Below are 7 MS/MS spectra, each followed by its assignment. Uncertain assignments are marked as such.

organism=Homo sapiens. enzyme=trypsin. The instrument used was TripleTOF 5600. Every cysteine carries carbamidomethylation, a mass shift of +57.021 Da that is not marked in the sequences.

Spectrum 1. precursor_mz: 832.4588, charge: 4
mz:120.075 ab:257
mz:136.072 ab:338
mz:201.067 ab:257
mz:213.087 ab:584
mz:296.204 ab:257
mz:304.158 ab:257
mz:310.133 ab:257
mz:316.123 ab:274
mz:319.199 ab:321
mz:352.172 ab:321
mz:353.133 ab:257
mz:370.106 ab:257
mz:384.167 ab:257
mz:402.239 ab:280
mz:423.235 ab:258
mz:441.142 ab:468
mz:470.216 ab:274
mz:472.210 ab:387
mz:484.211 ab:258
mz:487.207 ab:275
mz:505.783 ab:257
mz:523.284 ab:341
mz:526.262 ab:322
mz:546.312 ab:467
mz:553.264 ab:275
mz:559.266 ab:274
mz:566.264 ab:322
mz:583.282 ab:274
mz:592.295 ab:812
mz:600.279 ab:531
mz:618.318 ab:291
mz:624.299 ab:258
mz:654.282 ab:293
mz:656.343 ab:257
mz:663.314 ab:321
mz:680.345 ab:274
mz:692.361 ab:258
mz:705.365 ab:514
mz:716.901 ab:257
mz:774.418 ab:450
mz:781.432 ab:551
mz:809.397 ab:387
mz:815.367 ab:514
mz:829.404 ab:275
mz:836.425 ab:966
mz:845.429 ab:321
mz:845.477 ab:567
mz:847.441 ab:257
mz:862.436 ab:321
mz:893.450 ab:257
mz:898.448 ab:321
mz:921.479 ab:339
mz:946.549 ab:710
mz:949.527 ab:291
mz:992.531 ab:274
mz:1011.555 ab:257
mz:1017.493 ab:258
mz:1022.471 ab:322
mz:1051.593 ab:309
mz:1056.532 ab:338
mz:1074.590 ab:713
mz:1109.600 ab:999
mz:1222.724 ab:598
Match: IIRGPEDQTVLLVTVPDFSATQTACLVNLR
Certainty: low
Annotation: [(402.239, "y3"), (423.235, "y7(2+)"), (774.418, "y6"), (781.432, "b7"), (845.477, "y7"), (992.531, "b9-H2O"), (1074.590, "y9"), (1109.600, "b10")]

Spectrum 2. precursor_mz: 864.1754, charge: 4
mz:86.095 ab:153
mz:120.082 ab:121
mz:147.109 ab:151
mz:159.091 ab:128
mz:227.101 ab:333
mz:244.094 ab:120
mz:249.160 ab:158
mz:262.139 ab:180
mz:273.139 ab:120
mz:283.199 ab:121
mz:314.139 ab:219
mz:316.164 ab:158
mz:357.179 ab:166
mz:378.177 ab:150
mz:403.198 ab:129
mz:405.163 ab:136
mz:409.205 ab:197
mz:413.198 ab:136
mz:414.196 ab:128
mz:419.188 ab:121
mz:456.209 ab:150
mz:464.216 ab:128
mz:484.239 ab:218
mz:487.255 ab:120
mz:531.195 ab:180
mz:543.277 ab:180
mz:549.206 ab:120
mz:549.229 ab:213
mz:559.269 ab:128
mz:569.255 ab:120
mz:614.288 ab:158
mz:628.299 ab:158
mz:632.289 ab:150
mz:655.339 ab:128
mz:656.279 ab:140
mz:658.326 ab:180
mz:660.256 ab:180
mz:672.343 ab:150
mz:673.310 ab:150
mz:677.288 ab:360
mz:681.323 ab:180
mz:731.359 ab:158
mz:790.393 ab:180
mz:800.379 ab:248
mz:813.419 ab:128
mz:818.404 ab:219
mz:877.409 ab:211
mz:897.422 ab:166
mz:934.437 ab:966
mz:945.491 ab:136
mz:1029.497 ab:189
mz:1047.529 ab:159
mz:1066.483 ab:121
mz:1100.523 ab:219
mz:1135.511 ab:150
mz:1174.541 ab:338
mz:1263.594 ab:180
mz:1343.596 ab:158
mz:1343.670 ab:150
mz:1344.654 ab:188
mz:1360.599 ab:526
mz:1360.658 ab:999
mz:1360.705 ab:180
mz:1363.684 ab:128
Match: TESSLNWLQDPAFVASAYIPESLGSLQGDDDK
Certainty: low
Annotation: [(86.095, "immonium L/I"), (120.082, "immonium F"), (159.091, "immonium W"), (262.139, "y2"), (316.164, "internal PAF"), (357.179, "internal LQD"), (405.163, "b4"), (414.196, "internal LQGD"), (484.239, "internal PESLG"), (531.195, "y5-H2O"), (549.206, "y5"), (614.288, "b6-H2O"), (632.289, "b6"), (660.256, "y6-NH3"), (1029.497, "y10-H2O"), (1174.541, "b10"), (1263.594, "y12"), (1343.596, "y13-NH3"), (1360.599, "y13")]

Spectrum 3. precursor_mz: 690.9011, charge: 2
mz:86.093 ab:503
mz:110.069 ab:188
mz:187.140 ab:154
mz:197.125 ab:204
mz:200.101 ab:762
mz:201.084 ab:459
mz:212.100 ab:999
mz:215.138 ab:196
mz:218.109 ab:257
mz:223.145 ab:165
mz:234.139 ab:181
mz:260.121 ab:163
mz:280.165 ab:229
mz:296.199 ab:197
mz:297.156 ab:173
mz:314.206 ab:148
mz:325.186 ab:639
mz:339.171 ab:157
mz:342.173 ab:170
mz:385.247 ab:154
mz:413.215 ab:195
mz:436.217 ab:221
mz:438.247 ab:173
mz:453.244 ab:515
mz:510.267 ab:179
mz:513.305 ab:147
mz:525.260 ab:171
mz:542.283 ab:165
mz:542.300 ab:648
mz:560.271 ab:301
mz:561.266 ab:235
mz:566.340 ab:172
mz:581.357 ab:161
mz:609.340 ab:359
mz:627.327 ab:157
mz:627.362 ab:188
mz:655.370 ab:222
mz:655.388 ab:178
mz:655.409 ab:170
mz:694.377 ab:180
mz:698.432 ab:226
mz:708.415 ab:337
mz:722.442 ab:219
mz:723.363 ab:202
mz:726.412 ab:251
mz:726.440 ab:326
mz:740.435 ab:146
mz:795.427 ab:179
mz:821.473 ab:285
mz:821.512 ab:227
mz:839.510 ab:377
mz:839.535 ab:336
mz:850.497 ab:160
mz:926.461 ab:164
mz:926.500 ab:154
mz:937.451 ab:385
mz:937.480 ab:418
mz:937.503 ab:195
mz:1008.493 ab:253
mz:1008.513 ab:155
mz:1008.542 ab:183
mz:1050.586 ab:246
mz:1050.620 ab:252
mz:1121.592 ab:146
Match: SVQQVIESHLLK
Certainty: high
Precursor error: +7.5 ppm
Bond coverage: 4 of 11
Protein match: Ankyrin repeat family A protein 2 (ANKRA2, Q9H9E1)
Residues: 295-306
Taxon: Homo sapiens
Annotation: [(110.069, "immonium H"), (297.156, "b3-H2O"), (525.260, "b5-NH3"), (542.300, "b5"), (609.340, "b11-NH3(2+)"), (655.370, "b6"), (708.415, "y6-H2O"), (726.412, "y6"), (821.473, "y7-H2O"), (839.510, "y7"), (1008.513, "b9"), (1121.592, "b10")]

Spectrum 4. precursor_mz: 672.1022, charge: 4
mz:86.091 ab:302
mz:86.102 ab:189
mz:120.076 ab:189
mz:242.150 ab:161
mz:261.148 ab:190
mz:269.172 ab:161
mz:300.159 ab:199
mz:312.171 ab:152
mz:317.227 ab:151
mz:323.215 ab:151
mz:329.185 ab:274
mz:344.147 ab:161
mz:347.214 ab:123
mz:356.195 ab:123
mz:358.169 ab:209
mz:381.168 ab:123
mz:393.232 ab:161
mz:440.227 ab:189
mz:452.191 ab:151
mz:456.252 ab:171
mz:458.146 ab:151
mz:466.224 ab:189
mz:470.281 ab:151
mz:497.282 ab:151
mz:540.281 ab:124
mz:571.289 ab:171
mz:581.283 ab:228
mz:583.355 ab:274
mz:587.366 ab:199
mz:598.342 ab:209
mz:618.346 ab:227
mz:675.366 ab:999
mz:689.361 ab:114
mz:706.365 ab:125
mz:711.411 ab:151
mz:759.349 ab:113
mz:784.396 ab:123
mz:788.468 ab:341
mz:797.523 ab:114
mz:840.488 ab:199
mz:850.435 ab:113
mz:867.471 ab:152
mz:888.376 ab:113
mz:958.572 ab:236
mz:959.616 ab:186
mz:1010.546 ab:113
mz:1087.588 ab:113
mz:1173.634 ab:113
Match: VLQELQEAVECEGLEGLIGASLEAK
Certainty: high
Precursor error: +8.1 ppm
Bond coverage: 7 of 24
Protein match: Vertnin (VRTN, Q9H8Y1)
Residues: 11-35
Taxon: Homo sapiens
Annotation: [(242.150, "internal IGA"), (329.185, "y3-H2O"), (583.355, "b5"), (618.346, "y6"), (675.366, "y7"), (711.411, "b6"), (958.572, "y10"), (1010.546, "b9"), (1087.588, "y11")]

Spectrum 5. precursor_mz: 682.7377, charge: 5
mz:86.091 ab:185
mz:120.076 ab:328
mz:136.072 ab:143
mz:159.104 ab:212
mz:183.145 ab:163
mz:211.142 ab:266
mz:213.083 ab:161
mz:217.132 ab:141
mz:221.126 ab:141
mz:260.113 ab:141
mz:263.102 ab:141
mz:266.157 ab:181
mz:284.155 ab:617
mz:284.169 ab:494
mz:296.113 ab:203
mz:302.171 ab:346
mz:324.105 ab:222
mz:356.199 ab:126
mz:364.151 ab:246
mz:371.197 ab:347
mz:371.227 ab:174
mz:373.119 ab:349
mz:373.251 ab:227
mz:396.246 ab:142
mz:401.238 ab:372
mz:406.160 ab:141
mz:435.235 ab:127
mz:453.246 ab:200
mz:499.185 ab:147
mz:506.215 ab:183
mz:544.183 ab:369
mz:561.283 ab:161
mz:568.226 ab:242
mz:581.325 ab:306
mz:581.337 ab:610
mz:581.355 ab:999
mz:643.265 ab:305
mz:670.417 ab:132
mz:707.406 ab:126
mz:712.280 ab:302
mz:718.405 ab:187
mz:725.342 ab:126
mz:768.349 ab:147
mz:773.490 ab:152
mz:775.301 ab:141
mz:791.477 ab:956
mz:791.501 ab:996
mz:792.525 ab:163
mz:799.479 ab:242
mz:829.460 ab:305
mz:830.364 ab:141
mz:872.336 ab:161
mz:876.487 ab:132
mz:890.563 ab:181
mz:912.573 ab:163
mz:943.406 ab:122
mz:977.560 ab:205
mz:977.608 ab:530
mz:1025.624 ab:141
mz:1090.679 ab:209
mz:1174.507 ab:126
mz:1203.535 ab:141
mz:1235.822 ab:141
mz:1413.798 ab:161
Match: STLVCPDCGNVSVTFDPFCYLSVPLPISHK
Certainty: high
Precursor error: +9.6 ppm
Bond coverage: 10 of 29
Protein match: Ubiquitin carboxyl-terminal hydrolase 11 (USP11, P51784)
Residues: 464-493
Taxon: Homo sapiens
Annotation: [(284.169, "y2"), (302.171, "b3"), (364.151, "internal TFD"), (371.197, "y3"), (373.119, "internal CPD"), (396.246, "y7(2+)"), (401.238, "b4"), (435.235, "internal PISH"), (544.183, "internal PDCGN"), (581.337, "y5"), (791.477, "y7"), (890.563, "y8"), (977.560, "y9"), (1090.679, "y10"), (1203.535, "b11")]

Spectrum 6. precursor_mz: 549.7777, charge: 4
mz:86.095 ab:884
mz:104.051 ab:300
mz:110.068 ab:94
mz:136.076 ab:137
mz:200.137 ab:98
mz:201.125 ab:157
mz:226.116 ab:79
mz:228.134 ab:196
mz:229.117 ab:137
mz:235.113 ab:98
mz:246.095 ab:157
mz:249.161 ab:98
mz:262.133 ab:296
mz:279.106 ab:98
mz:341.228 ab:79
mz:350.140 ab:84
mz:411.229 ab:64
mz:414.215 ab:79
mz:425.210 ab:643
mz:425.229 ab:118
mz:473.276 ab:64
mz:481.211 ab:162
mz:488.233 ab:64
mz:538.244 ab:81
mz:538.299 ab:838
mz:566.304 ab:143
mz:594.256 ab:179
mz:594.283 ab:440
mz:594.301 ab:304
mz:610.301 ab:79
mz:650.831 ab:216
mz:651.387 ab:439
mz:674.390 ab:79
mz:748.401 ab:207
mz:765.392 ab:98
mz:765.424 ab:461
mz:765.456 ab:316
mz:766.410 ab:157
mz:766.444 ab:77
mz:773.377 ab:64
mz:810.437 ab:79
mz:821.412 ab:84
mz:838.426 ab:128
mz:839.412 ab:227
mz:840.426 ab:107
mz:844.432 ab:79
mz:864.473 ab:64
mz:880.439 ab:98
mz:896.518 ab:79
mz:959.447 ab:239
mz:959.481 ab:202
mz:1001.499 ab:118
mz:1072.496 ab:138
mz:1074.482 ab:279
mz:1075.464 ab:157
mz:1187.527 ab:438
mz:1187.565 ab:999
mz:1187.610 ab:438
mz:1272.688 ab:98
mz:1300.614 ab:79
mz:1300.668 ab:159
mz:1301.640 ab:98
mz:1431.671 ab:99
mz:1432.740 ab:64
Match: LDDIHPFYADLMNILYDK
Certainty: high
Precursor error: +9.5 ppm
Bond coverage: 8 of 17
Protein match: GTP-binding protein 4 (GTPBP4, Q9BZE4)
Residues: 72-89
Taxon: Homo sapiens
Annotation: [(86.095, "immonium L/I"), (104.051, "immonium M"), (110.068, "immonium H"), (136.076, "immonium Y"), (201.125, "a2"), (229.117, "b2"), (262.133, "y2"), (425.210, "y3"), (594.256, "b10(2+)"), (594.283, "b5"), (748.401, "y6-NH3"), (765.424, "y6"), (959.447, "b16-NH3(2+)"), (1072.496, "b9"), (1187.527, "b10"), (1300.614, "b11"), (1431.671, "b12")]

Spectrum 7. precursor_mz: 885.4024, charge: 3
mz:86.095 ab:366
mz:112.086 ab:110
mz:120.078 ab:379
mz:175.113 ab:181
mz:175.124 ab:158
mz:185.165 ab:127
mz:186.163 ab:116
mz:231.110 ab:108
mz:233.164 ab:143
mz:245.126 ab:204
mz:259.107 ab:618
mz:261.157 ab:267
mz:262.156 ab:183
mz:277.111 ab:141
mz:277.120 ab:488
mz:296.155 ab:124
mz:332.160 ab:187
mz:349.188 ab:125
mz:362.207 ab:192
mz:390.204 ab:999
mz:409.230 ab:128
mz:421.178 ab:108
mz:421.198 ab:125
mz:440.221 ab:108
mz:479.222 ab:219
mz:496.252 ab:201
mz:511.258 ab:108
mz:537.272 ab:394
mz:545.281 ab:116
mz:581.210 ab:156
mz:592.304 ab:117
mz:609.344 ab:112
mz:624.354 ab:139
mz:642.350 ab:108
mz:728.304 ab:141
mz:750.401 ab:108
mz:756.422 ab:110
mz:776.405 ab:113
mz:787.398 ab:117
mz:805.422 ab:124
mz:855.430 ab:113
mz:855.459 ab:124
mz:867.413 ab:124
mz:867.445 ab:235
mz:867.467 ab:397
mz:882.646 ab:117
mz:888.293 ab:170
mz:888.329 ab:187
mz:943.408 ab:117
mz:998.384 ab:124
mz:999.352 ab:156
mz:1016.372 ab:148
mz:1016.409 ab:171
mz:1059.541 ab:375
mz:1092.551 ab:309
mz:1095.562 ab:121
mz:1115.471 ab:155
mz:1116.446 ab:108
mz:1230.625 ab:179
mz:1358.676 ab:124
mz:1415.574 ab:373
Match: ELASAGLYYTGIGDQVQCFCCGGK
Certainty: high
Precursor error: +9.1 ppm
Bond coverage: 9 of 23
Protein match: E3 ubiquitin-protein ligase XIAP (XIAP, P98170)
Residues: 183-206
Taxon: Homo sapiens
Annotation: [(86.095, "immonium L/I"), (120.078, "immonium F"), (261.157, "y3"), (296.155, "b3-H2O"), (440.221, "internal LYY"), (511.258, "b6-H2O"), (581.210, "y5"), (642.350, "b7"), (728.304, "y6"), (787.398, "b8-H2O"), (805.422, "b8"), (888.329, "y7"), (999.352, "y8-NH3"), (1016.372, "y8"), (1115.471, "y9"), (1415.574, "y12")]